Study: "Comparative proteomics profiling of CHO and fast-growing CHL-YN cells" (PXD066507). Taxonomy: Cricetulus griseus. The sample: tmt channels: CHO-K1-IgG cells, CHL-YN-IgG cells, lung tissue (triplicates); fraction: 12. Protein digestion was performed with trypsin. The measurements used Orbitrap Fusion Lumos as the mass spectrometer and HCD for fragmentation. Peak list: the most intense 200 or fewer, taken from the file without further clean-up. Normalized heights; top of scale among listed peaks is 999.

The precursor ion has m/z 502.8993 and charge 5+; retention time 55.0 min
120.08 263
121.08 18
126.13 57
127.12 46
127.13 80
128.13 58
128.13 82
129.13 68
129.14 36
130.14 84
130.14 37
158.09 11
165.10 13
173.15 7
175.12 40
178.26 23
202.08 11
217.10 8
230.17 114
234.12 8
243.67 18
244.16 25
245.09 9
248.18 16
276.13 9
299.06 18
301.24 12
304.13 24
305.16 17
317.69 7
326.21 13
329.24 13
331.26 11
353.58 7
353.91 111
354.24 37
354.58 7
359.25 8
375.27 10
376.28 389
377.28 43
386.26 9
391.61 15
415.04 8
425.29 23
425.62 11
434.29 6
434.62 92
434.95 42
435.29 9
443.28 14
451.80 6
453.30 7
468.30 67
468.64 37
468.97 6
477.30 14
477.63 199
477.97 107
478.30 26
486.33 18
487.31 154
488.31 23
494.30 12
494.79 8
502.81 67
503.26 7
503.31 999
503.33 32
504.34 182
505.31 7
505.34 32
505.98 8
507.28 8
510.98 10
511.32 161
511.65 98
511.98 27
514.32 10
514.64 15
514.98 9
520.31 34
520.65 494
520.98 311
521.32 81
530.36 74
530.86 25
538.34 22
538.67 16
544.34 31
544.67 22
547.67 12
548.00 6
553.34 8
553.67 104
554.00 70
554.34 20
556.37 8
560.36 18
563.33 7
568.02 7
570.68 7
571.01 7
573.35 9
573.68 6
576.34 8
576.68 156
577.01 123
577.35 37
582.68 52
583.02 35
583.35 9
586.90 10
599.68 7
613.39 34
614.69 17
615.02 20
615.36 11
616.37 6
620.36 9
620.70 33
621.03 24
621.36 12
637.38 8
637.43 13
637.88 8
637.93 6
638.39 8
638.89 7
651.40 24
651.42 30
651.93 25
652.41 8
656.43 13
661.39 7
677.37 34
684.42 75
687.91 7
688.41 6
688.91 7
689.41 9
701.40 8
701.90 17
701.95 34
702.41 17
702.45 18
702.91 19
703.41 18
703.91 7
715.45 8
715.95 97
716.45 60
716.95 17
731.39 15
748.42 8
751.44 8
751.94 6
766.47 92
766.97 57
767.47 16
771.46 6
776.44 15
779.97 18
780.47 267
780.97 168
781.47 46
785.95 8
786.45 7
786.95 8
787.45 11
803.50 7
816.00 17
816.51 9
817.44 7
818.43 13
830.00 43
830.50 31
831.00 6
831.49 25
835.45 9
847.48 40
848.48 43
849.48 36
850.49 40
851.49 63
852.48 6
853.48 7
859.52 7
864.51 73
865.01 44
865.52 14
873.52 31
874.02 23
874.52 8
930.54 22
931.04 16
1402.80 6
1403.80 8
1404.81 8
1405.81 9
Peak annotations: y1 +K[+229.1629] 376.28 | y3 +FQ 651.40 | y3 2+ 326.21 | y5 +SN 852.48 | b3 2+ +[+229.1629]-K[+229.1629]K[+229.1629]D 530.36 | b3 3+ 353.91 | b4 2+ +L 586.90 | b4 3+ 391.61 | b5 2+ +E 651.42 | b5 3+ 434.62 | b6 2+ +E 715.95 | b6 3+ 477.63 | b7 2+ +E 780.47 | b7 3+ 520.65 | b8 2+ +V 830.00 | b8 3+ 553.67 | b9 2+ +S 873.52 | b9 3+ 582.68 | b10 2+ +N 930.54 | b10 3+ 620.70 | y1-NH3 359.25 | y2-H2O 486.33 | y2-NH3 487.31 | y2-NH3 2+ 244.16 | y3-NH3 2+ 317.69 | y4-NH3 748.42 | y5-NH3 835.45 | b7-H2O 2+ 771.46 | b9-H2O 2+ 864.51 | int SN 202.08 | int FQ 276.13 | imm(F) 120.08 | intact tag 230.17 | reporter ion 126.13 | reporter ion 127.12 | reporter ion 127.13 | reporter ion 128.13 | reporter ion 128.13 | reporter ion 129.13 | reporter ion 129.14 | reporter ion 130.14 | reporter ion 130.14 | imm(F) isotope 121.08 | b3 3+ isotope 354.24 | b3 3+ 2nd isotope 354.58 | y1 isotope 377.28 | b5 3+ isotope 434.95 | b5 3+ 2nd isotope 435.29 | b6 3+ isotope 477.97 | b6 3+ 2nd isotope 478.30 | y2-NH3 isotope 488.31 | b7 3+ isotope 520.98 | b7 3+ 2nd isotope 521.32 | b3 2+ isotope 530.86 | b8 3+ isotope 554.00 | b8 3+ 2nd isotope 554.34 | b9 3+ isotope 583.02 | b9 3+ 2nd isotope 583.35 | b10 3+ isotope 621.03 | b10 3+ 2nd isotope 621.36 | b5 2+ isotope 651.93 | y3 isotope 652.41 | b6 2+ isotope 716.45 | b6 2+ 2nd isotope 716.95 | b7 2+ isotope 780.97 | b7 2+ 2nd isotope 781.47 | b8 2+ isotope 830.50 | b8 2+ 2nd isotope 831.00 | y5 isotope 853.48 | b9-H2O 2+ isotope 865.01 | b9-H2O 2+ 2nd isotope 865.52 | b9 2+ isotope 874.02 | b9 2+ 2nd isotope 874.52 | b10 2+ isotope 931.04
Peptide candidates:
* [+229.1629]-K[+229.1629]K[+229.1629]DLEEEVSNFQK[+229.1629] - 0.99
Modifications: a TMT 6/10/11-plex tag on the N-terminus, a TMT 6/10/11-plex tag on K1, a TMT 6/10/11-plex tag on K2 and a TMT 6/10/11-plex tag on K13; Molecular formula: C101[13C]16H192N22[15N]4O33; Precursor mass error: +1.5 ppm; Bond coverage: 9 of 12; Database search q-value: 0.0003; Measured neutral mass: 2509.460 Da